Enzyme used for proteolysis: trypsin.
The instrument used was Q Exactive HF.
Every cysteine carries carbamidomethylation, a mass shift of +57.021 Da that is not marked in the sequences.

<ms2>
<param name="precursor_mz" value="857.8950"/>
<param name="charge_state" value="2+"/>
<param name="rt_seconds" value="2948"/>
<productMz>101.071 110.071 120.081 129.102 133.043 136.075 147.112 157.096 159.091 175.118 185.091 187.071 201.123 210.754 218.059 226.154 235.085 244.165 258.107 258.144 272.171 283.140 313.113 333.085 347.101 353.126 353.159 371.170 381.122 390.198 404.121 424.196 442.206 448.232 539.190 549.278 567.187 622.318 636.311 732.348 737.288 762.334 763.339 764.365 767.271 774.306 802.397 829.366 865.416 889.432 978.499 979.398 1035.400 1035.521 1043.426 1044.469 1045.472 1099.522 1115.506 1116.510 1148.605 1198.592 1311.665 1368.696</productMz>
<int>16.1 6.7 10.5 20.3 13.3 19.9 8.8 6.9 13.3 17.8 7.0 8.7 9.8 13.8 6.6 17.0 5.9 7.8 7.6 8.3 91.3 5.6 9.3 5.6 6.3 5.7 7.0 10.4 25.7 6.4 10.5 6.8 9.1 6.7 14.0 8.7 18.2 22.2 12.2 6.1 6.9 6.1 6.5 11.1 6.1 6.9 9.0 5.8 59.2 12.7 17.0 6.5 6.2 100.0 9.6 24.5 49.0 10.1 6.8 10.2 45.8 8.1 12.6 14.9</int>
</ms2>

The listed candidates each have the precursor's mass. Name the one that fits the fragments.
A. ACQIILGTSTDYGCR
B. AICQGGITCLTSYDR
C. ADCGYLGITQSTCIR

C; ADCGYLGITQSTCIR.

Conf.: 99%
Labelled peaks:
  101.07 immonium Q
  133.04 immonium C(cam)
  136.08 immonium Y
  175.12 y1
  187.07 b2
  333.09 int. DCG
  347.10 b3
  381.12 int. CGY
  404.12 b4
  448.23 y3
  539.19 a5
  549.28 y4
  567.19 b5
  636.31 y5
  737.29 b7
  764.37 y6
  865.42 y7
  978.50 y8
  1035.52 y9
  1148.61 y10
  1311.67 y11
  1368.70 y12